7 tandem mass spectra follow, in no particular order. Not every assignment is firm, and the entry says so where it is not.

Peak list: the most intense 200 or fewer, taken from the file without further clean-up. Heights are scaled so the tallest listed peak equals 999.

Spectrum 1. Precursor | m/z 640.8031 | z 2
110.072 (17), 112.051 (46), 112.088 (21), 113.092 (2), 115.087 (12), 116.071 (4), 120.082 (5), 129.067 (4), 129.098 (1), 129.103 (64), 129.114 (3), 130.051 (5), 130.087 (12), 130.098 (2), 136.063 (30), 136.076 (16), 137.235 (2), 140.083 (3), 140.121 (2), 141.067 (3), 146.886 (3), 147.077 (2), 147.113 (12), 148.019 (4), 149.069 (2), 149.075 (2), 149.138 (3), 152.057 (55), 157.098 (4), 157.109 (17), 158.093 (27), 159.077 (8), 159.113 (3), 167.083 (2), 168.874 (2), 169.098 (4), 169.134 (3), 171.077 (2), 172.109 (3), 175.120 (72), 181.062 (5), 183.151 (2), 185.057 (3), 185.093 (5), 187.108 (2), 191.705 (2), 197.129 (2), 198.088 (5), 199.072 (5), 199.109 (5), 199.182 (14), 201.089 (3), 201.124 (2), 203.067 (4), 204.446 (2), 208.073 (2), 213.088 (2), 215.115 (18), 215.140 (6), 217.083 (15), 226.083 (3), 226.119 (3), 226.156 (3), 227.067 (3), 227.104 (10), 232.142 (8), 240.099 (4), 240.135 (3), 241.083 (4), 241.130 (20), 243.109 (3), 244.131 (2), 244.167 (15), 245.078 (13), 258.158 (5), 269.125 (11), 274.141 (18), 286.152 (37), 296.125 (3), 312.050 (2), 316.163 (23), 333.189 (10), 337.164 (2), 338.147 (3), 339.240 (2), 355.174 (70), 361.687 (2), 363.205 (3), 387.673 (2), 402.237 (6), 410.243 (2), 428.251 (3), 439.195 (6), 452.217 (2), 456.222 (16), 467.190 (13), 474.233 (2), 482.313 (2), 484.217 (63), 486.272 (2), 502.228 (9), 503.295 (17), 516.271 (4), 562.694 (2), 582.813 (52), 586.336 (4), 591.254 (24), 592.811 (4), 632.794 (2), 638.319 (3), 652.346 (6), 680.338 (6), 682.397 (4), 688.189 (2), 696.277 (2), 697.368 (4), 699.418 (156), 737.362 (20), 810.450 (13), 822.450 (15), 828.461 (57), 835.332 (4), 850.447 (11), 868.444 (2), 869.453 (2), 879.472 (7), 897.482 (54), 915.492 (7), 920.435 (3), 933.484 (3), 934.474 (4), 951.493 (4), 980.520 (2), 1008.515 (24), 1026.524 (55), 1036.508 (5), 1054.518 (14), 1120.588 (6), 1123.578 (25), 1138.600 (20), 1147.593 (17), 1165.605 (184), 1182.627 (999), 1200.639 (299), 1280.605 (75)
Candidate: RES(+79.97)EPVGLTGR
Chance of being right: 99%
Other candidates: nothing close
Formula: C49H86N17O21P
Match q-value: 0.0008
Order not shown by the fragments: R1-E2, P5-V6
Fragment matches: 112.09 [Imm-R-NH3]; 113.09 [Imm-R-NH3 isotope]; 129.11 [a1]; 157.11 [y1-H2O]; 158.09 [y1-NH3]; 175.12 [y1]; 215.12 [y2-NH3]; 232.14 [y2]; 258.16 [a2]; 269.13 [b2-NH3]; 286.15 [b2]; 316.16 [y3-NH3]; 333.19 [y3]; 355.17 [b3-H3PO4]; 484.22 [b4-H3PO4]; 486.27 [y5-NH3]; 503.30 [y5]; 680.34 [b6-H3PO4]; 682.40 [y7-NH3]; 699.42 [y7]; 737.36 [b7-H3PO4]; 810.45 [y8-H2O]; 828.46 [y8]; 835.33 [b7]; 850.45 [b8-H3PO4]; 897.48 [y9-H3PO4]; 951.49 [b9-H3PO4]; 1008.52 [b10-H3PO4]; 1026.52 [y10-H3PO4]; 1280.61 [p]

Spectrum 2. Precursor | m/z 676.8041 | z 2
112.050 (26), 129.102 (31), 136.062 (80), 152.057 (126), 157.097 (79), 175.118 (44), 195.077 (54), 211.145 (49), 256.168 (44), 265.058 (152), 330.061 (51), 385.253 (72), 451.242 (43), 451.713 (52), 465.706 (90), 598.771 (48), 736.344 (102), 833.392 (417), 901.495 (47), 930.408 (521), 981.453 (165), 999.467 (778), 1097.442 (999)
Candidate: GVVPS(+79.97)PPSS(+79.97)PIR
Chance of being right: 80%
Other candidates: GVVPS(+79.97)PPS(+79.97)SPIR 15%
Fragment matches under the best match: 129.10 [a2]; 157.10 [b2]; 175.12 [y1]; 211.15 [int(PI)]; 256.17 [b3]; 265.06 [int(PS(+79.97))]; 385.25 [y3]; 451.71 [y8-H3PO4 2+]; 598.77 [y10 2+]; 736.34 [y6]; 833.39 [y7]; 999.47 [y9-H3PO4]; 1097.44 [y9]

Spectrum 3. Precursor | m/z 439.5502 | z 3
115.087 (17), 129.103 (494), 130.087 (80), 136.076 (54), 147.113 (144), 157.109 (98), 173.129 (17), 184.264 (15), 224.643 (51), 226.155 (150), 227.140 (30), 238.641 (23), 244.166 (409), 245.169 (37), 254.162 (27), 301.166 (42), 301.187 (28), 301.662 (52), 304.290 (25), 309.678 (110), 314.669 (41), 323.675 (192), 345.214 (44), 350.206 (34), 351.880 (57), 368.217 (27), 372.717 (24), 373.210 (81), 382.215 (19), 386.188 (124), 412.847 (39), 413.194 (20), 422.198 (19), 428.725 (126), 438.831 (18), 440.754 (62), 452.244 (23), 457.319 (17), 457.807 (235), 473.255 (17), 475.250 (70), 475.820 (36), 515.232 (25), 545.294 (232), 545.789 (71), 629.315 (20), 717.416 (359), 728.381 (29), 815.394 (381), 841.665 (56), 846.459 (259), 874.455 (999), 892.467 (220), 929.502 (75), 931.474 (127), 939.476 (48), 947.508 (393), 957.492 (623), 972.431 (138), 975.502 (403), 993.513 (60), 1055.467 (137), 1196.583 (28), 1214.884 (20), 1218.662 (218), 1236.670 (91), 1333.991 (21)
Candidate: RRYS(+79.97)TVETPK
Chance of being right: 80%
Other candidates: RRYST(+79.97)VETPK 15%
Fragment matches under the best match: 129.10 [y1-H2O]; 130.09 [y1-NH3]; 136.08 [Imm-Y]; 147.11 [y1]; 157.11 [b2 2+]; 226.16 [y2-H2O]; 227.14 [y2-NH3]; 238.64 [b3 2+]; 244.17 [y2]; 245.17 [y2 isotope]; 323.68 [b5-H3PO4 2+]; 345.21 [y3]; 373.21 [b6-H3PO4 2+]; 413.19 [b6-H2O 2+]; 422.20 [b6 2+]; 545.29 [b4-H3PO4]; 874.46 [b7-H3PO4]; 972.43 [b7]; 975.50 [b8-H3PO4]; 1055.47 [b8-H2O]

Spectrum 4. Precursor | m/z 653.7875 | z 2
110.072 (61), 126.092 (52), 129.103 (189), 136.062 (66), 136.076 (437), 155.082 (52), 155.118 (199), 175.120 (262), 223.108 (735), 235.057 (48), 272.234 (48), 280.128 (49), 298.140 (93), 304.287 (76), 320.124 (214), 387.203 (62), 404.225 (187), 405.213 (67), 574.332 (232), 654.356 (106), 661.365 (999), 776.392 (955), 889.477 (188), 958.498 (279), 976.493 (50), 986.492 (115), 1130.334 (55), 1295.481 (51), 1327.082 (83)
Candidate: SYS(+79.97)LDSGIQTR
Chance of being right: 65%
Other candidates: S(+79.97)YSLDSGIQTR 35%
Fragment matches under the best match: 136.08 [Imm-Y]; 175.12 [y1]; 223.11 [a2]; 320.12 [b3-H3PO4]; 387.20 [y3-NH3]; 404.23 [y3]; 574.33 [y5]; 661.37 [y6]; 776.39 [y7]; 889.48 [y8]; 958.50 [y9-H3PO4]

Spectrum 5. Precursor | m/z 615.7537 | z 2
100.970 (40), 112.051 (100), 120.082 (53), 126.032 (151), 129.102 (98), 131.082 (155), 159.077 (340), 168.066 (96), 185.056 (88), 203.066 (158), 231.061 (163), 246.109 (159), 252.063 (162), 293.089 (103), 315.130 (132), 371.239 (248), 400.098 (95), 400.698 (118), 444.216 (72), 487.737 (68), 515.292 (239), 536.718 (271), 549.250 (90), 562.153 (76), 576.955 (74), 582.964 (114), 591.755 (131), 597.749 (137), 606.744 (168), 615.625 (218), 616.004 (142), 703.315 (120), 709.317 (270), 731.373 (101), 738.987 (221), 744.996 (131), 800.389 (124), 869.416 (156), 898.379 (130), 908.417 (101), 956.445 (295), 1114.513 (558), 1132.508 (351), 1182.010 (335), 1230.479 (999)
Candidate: SASSS(+79.97)SEGSPVR
Chance of being right: 95%
Other candidates: nothing close
Formula: C44H76N15O24P
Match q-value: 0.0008
Order not shown by the fragments: S1-A2, S6-E7, G8-S9, P10-R12
Fragment matches: 131.08 [a2]; 159.08 [b2]; 246.11 [b3]; 315.13 [b4-H2O]; 371.24 [y3]; 400.70 [y8-H3PO4 2+]; 444.22 [y9-H3PO4 2+]; 487.74 [y10-H3PO4 2+]; 515.29 [y5]; 536.72 [y10 2+]; 606.74 [p-H2O 2+]; 731.37 [y7]; 800.39 [y8-H3PO4]; 898.38 [y8]

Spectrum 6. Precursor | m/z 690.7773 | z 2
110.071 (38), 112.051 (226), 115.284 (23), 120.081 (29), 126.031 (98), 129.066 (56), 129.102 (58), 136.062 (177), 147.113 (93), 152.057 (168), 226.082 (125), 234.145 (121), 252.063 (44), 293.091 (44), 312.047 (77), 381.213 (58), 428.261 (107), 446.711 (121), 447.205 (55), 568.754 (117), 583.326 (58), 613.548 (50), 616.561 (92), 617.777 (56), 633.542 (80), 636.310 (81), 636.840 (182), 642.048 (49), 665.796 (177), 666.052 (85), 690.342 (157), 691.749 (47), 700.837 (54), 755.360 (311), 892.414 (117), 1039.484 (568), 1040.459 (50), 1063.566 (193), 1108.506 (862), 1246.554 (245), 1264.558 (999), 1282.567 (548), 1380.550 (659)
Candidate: S(+79.97)SSFHGSTEFSK
Chance of being right: 65%
Other candidates: SSS(+79.97)FHGSTEFSK 20%; SS(+79.97)SFHGSTEFSK 15%
Fragment matches under the best match: 110.07 [Imm-H]; 120.08 [Imm-F]; 129.10 [y1-H2O]; 147.11 [y1]; 234.15 [y2]; 381.21 [y3]; 446.71 [y8 2+]; 755.36 [y7]; 892.41 [y8]; 1039.48 [y9]; 1108.51 [y10-H2O]; 1380.55 [p]

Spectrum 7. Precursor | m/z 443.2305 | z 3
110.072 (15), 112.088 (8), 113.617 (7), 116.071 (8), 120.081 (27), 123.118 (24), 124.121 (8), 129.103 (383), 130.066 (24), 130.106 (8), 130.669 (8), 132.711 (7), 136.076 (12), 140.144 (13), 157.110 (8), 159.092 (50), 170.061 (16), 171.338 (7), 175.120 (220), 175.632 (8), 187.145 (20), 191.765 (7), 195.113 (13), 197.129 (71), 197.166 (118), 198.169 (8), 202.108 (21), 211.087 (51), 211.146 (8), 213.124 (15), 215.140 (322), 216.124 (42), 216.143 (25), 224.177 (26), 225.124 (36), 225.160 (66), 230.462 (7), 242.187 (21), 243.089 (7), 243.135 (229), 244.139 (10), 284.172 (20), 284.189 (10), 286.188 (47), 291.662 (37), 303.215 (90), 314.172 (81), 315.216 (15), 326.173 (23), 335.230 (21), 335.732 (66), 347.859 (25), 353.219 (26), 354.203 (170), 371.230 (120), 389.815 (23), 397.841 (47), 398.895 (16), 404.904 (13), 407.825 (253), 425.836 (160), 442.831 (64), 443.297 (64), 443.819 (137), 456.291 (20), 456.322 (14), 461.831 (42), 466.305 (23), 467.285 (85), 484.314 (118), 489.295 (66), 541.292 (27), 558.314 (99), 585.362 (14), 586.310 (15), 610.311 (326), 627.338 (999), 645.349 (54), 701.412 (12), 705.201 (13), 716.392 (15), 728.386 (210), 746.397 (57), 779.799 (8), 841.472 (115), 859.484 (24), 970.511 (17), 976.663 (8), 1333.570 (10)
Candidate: KLELTSS(+79.97)WKR
Chance of being right: 75%
Other candidates: KLELTS(+79.97)SWKR 25%
Fragment matches under the best match: 112.09 [Imm-R-NH3]; 157.11 [y1-H2O]; 159.09 [Imm-W]; 175.12 [y1]; 224.18 [b2-H2O]; 225.16 [b2-NH3]; 242.19 [b2]; 286.19 [y2-NH3]; 303.22 [y2]; 353.22 [b3-H2O]; 354.20 [b3-NH3]; 371.23 [b3]; 456.32 [a4]; 466.31 [b4-H2O]; 467.29 [b4-NH3]; 484.31 [b4]; 489.30 [y3]; 558.31 [y4-H3PO4]; 585.36 [b5]; 645.35 [y5-H3PO4]; 746.40 [y6-H3PO4]; 859.48 [y7-H3PO4]

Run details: Source organism: Exaiptasia diaphana. Protein digestion was performed with trypsin. Charge deconvolution was applied to those fragments whose charge was readable.